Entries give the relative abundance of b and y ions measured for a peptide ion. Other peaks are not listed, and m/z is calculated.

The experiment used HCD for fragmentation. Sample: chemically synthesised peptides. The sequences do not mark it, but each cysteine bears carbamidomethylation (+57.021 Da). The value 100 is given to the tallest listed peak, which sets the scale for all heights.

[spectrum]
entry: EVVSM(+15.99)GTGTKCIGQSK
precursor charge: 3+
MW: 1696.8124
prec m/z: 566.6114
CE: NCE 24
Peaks
147.113: 0.3 <y1>
229.118: 10.6 <b2>
234.145: 0.9 <y2>
328.187: 1.0 <b3>
346.673: 0.4 <y6^2>
410.721: 0.8 <y7^2>
419.225: 3.2 <y4>
489.755: 3.2 <y9^2>
532.309: 1.2 <y5>
540.279: 2.4 <y10^2>
568.790: 29.9 <y11^2>
642.308: 17.7 <y12^2>
668.815: 0.3 <b13^2>
685.824: 100.0 <y13^2>
692.340: 1.8 <y6>
735.358: 62.3 <y14^2>
784.892: 1.2 <y15^2>
820.435: 0.4 <y7>

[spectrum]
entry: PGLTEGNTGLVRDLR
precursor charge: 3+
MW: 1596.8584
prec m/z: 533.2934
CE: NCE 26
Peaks
155.081: 41.4 <b2>
175.119: 11.1 <y1>
268.166: 30.0 <b3>
288.203: 87.3 <y2>
369.213: 8.4 <b4>
498.256: 8.8 <b5>
550.812: 33.3 <y10^2>
615.333: 37.5 <y11^2>
655.839: 100.0 <b13^2>
665.857: 86.6 <y12^2>
669.320: 5.5 <b7>
722.399: 34.1 <y13^2>
750.910: 88.4 <y14^2>

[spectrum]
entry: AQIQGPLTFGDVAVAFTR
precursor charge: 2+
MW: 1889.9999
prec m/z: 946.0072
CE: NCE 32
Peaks
175.119: 6.4 <y1>
200.103: 100.0 <b2>
276.167: 6.5 <y2>
313.187: 23.8 <b3>
423.235: 9.4 <y3>
441.246: 3.3 <b4>
494.272: 23.6 <y4>
498.267: 7.1 <b5>
593.341: 8.2 <y5>
595.320: 0.8 <b6>
664.378: 15.2 <y6>
697.377: 5.2 <y13^2>
725.888: 1.4 <y14^2>
763.446: 28.0 <y7>
789.917: 1.1 <y15^2>
809.452: 0.8 <b8>
846.459: 0.6 <y16^2>
878.473: 8.1 <y8>
935.495: 43.9 <y9>
956.520: 0.8 <b9>
1082.563: 45.3 <y10>
1183.611: 35.5 <y11>
1296.695: 4.9 <y12>
1298.674: 0.6 <b13>
1393.747: 40.4 <y13>
1450.769: 67.3 <y14>
1578.828: 11.7 <y15>
1691.911: 4.7 <y16>

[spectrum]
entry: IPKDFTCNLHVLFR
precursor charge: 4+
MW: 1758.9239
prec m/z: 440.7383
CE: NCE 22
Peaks
175.119: 0.3 <y1>
211.144: 0.5 <b2>
267.674: 0.2 <y4^2>
301.171: 0.1 <b5^2>
322.187: 0.5 <y2>
336.203: 0.7 <y5^2>
351.695: 0.2 <b6^2>
353.524: 0.2 <y8^3>
387.206: 0.2 <y9^3>
392.745: 0.3 <y6^2>
409.538: 0.4 <b10^3>
431.710: 0.1 <b7^2>
435.271: 1.7 <y3>
436.229: 0.9 <y10^3>
442.561: 0.3 <b11^3>
449.767: 0.8 <y7^2>
454.266: 0.1 <b4>
488.731: 0.2 <b8^2>
517.270: 3.8 <y12^3>
529.782: 3.3 <y8^2>
534.340: 1.8 <y4>
545.273: 0.2 <b9^2>
549.621: 100.0 <y13^3>
580.306: 1.4 <y9^2>
601.334: 0.1 <b5>
613.803: 0.5 <b10^2>
653.840: 1.3 <y10^2>
663.337: 0.2 <b11^2>
671.399: 1.0 <y5>
711.353: 6.4 <y11^2>
775.401: 1.2 <y12^2>
784.483: 0.1 <y6>
898.526: 0.1 <y7>
976.456: 0.2 <b8>
1089.540: 0.1 <b9>